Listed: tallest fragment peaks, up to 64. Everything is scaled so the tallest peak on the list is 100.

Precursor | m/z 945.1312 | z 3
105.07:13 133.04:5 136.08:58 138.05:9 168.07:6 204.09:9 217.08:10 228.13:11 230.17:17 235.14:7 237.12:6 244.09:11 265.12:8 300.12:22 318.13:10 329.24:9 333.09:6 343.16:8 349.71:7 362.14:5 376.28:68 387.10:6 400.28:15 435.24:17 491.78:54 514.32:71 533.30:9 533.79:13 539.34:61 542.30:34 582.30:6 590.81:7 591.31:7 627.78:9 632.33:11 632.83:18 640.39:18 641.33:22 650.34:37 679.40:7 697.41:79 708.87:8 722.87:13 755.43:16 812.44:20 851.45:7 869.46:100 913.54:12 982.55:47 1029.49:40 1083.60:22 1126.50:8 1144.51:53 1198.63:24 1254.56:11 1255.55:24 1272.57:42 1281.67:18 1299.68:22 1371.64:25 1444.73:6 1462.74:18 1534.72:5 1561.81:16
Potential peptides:
1. [+229.1629]-VANPSGNLTDTYVQDC[+57.0215]GDGTYK[+229.1629], 98%
Mods: a TMT 6/10/11-plex tag on the N-terminus, carbamidomethylation on C16 and a TMT 6/10/11-plex tag on K22 | Precursor mass error: +2.7 ppm | Intensity explained: 75% | Cleavages seen: 18 of 21 | Taxon: Rattus norvegicus | Observed mass: 2832.372 Da | Order not shown by the fragments: P4-G6, C16-G17
Matched peaks: [(133.04, "imm. C(cam)"), (136.08, "imm. Y"), (217.08, "int(TD)"), (228.13, "int(NL)"), (230.17, "tag ion"), (237.12, "int(TY-CO)"), (244.09, "int(QD)"), (265.12, "int(TY)"), (300.12, "int(TDT-H2O)"), (318.13, "int(TDT)"), (329.24, "b1+"), (333.09, "int(DC[+57.0215]G)"), (343.16, "int(VQD)"), (376.28, "y1+"), (400.28, "b2+"), (514.32, "b3+"), (539.34, "y2+"), (627.78, "y9-H2O++"), (640.39, "y3+"), (679.40, "y4-H2O+"), (697.41, "y4+"), (755.43, "b6+"), (812.44, "y5+"), (869.46, "b7+"), (982.55, "b8+"), (1029.49, "y7+"), (1083.60, "b9+"), (1126.50, "y8-H2O+"), (1144.51, "y8+"), (1198.63, "b10+"), (1254.56, "y9-H2O+"), (1255.55, "y9-NH3+"), (1272.57, "y9+"), (1281.67, "b11-H2O+"), (1299.68, "b11+"), (1371.64, "y10+"), (1444.73, "b12-H2O+"), (1462.74, "b12+"), (1534.72, "y11+"), (1561.81, "b13+")]

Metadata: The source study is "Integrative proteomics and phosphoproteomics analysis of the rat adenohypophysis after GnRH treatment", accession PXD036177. Sample source (organism): Rattus norvegicus. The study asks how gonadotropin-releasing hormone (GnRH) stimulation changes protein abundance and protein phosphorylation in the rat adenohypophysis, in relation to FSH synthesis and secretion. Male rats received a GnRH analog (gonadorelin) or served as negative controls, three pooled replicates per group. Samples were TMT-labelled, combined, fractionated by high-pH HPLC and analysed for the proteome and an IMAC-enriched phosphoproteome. Conditions of this sample: material: adenohypophysis; multiplexed conditions: negative control and GnRH (gonadorelin) treated. The digestion used trypsin. Acquired on Q Exactive HF with HCD.